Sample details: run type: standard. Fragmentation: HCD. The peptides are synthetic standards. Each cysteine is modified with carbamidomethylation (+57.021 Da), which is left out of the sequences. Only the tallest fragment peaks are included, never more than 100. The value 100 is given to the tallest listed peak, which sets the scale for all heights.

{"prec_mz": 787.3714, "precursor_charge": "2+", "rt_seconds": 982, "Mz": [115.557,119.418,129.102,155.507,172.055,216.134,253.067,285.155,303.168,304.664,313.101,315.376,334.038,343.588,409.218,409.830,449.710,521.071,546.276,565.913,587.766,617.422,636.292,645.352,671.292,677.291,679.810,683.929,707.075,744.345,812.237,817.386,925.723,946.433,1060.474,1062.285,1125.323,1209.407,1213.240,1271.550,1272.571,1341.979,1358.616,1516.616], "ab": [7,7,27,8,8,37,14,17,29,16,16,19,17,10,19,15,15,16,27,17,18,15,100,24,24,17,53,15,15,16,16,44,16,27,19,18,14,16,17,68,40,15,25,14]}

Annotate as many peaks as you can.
{"b2": 216.134, "b3-H2O": 285.155, "b3": 303.168, "y3": 409.218, "y4": 546.276, "y10^2": 587.766, "y11^2": 636.292, "y5": 645.352, "y12-NH3^2": 671.292, "y12^2": 679.810, "y7": 817.386, "y8": 946.433, "y9": 1060.474, "y12": 1358.616}

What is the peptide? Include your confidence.
  SKSPNNEGDVHFSR (99%)